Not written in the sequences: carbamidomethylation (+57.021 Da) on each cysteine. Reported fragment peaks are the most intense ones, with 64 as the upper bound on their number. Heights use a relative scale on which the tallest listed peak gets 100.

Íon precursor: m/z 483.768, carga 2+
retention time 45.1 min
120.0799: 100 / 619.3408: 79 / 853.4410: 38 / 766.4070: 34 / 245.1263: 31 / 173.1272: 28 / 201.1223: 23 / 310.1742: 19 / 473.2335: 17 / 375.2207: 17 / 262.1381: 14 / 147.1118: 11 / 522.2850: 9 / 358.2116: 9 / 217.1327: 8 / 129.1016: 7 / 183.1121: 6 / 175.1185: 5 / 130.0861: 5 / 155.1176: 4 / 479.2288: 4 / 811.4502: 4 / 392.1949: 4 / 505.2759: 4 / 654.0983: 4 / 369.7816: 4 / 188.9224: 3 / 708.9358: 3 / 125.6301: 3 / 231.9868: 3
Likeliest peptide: LSFPFIDK - near certain
Chemical formula: C48H71N9O12; Intensity explained: 93%; Backbone bonds with an ion: 7 of 7; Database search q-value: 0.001
Peak annotations:
- 147.1118: y1 +K
- 262.1381: y2 +D
- 375.2207: y3 +I
- 522.2850: y4 +F
- 619.3408: y5 +P
- 310.1742: y5++
- 766.4070: y6 +F
- 853.4410: y7 +S
- 201.1223: b2 +LS
- 129.1016: y1-H2O
- 130.0861: y1-NH3
- 183.1121: b2-H2O
- 173.1272: a2
- 217.1327: int(FP-CO)
- 245.1263: int(FP)
- 358.2116: int(PFI)
- 392.1949: int(FPF)
- 473.2335: int(PFID)
- 479.2288: int(SFPF)
- 505.2759: int(FPFI)
- 120.0799: immonium F

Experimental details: Protease: trypsin. Fragmentation by HCD; spectra measured on Orbitrap Exploris 480.